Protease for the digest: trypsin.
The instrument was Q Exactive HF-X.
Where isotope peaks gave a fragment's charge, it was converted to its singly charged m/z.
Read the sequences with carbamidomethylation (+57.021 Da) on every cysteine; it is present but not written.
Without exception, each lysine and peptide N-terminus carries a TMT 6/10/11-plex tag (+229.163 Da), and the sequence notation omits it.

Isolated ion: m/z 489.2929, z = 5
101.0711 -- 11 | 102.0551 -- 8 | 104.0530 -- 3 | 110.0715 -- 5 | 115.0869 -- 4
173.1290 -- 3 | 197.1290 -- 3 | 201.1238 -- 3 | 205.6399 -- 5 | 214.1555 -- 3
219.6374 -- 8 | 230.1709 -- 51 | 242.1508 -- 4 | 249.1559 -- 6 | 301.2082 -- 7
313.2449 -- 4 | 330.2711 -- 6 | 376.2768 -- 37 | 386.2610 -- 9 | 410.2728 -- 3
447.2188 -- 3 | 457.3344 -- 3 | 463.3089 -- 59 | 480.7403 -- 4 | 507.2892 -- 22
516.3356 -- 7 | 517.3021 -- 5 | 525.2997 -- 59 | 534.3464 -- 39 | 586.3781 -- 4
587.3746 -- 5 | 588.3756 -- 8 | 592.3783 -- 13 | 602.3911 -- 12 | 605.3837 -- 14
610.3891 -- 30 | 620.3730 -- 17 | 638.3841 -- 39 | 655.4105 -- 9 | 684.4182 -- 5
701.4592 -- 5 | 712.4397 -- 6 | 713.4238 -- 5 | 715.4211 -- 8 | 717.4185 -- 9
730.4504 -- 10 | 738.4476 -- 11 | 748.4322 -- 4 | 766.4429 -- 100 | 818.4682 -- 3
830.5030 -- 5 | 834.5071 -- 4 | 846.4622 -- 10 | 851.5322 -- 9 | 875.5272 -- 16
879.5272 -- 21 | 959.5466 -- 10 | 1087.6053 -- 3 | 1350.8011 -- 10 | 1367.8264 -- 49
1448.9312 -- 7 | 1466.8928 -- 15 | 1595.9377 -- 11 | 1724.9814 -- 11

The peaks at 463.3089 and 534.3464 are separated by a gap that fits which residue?
The gap amounts to 71.0375; the matching residue is alanine (A) at residue mass 71.0371.

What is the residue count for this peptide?
16 residues in total.

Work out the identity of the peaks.
y_1 at 376.28, y_2 at 463.31, y_3 at 534.35, y_4 at 605.38, b_1 at 301.21, b_2 2+ at 219.64, b_3 at 525.30, b_4 at 638.38, b_5 at 766.44, b_6 at 879.53, b_8 at 1367.83, b_8 2+ at 684.42, b_9 at 1466.89, b_10 at 1595.94, b_11 at 1724.98, y_3-H2O at 516.34, y_4-H2O at 587.37, b_3-H2O at 507.29, b_4-H2O at 620.37, b_5-H2O at 748.43, b_8-NH3 at 1350.80, a_2 at 410.27, a_4 at 610.39, a_5 at 738.45, a_6 at 851.53, internal SI-CO at 173.13, internal SI at 201.12, internal IQ-CO at 214.16, internal IQ at 242.15, internal KV at 457.33, internal KVE at 586.38, internal MKV at 588.38, internal IMK at 602.39, internal IMKV at 701.46, internal KVEE at 715.42, internal MKVE at 717.42, internal QIMK at 730.45, immonium Q at 101.07, immonium E at 102.06, immonium M at 104.05, immonium H at 110.07, tag ion at 230.17

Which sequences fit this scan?
AHSIQIMKVEEIAASK (99%)

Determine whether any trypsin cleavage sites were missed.
n = 1; after K8.